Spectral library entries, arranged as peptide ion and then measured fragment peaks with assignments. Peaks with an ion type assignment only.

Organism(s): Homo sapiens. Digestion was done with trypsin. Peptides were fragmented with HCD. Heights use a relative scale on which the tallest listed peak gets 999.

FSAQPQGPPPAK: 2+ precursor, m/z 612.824
101.072 84 immonium Q
120.081 201 immonium F
129.103 46 y1-H2O+
130.087 20 y1-NH3+
147.113 51 y1+
159.077 44 int. SA
200.103 111 int. AQ
207.113 145 a2+
217.097 141 b2-H2O+
226.119 28 int. QP
235.108 230 b2+
283.140 22 int. PQG
287.136 74 int. SAQ
288.134 210 b3-H2O+
306.145 55 b3+
315.203 63 y3+
387.714 18 y8-NH3++
394.245 17 y4-H2O+
396.224 196 y8++
406.209 26 a4+
412.255 92 y4+
434.204 113 b4+
509.308 102 y5+
566.331 213 y6+
677.367 36 y7-NH3+
694.391 37 y7+
716.337 16 b7+
774.411 22 y8-NH3+
791.442 999 y8+
902.475 69 y9-NH3+
919.502 39 y9+
990.539 77 y10+
1060.548 24 y11-NH3+
1077.575 35 y11+
Confidence: 0.99

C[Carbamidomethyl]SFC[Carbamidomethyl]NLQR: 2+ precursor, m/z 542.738
101.072 42 immonium Q
120.081 383 immonium F
133.043 460 a1+
175.119 493 y1+
220.075 375 a2+
230.060 171 b2-H2O+
248.071 280 b2+
286.151 81 y2-NH3+
303.178 276 y2+
377.129 188 b3-H2O+
395.139 123 b3+
410.692 50 y6-NH3++
416.262 170 y3+
513.278 108 y4-NH3+
530.306 317 y4+
533.732 170 precursor-H2O++
673.310 111 y5-NH3+
690.336 913 y5+
820.383 56 y6-NH3+
837.404 999 y6+
924.437 462 y7+
Confidence: 0.99

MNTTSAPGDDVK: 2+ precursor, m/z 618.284
104.053 471 immonium M
129.103 253 y1-H2O+
147.113 200 y1+
229.065 249 b2-NH3+
246.091 471 b2+
246.181 182 y2+
347.139 107 b3+
361.207 106 y3+
385.135 198 int. PGDD
484.205 125 int. PGDDV
630.310 999 y6+
701.346 278 y7+
788.380 554 y8+
889.427 392 y9+
990.481 452 y10+
Confidence: 0.99